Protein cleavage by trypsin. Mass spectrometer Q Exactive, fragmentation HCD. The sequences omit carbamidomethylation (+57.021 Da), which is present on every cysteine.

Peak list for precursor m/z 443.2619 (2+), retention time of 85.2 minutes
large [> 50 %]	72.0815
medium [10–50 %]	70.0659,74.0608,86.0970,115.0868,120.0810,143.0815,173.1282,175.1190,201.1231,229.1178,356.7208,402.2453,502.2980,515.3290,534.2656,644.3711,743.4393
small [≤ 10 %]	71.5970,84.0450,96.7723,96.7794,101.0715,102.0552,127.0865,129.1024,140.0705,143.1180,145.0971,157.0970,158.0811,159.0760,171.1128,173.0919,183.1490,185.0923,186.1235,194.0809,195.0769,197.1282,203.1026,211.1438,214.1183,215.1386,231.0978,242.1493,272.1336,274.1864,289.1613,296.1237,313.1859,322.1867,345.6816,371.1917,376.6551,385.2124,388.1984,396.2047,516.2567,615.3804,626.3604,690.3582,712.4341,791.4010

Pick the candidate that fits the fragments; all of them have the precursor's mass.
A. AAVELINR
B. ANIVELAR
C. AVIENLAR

Candidate A.

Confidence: near certain, 99%
Annotated peaks:
ion	m/z
immonium V	72.0815
immonium E-H2O	84.0450
immonium L/I	86.0970
immonium E	102.0552
a2	115.0868
b2	143.0815
int AV-CO	143.1180
int AV	171.1128
y1	175.1190
int VE-CO	201.1231
int VE	229.1178
b3	242.1493
y2-NH3	272.1336
y2	289.1613
b4	371.1917
y3	402.2453
y4	515.3290
y5-H2O	626.3604
y5	644.3711
y6	743.4393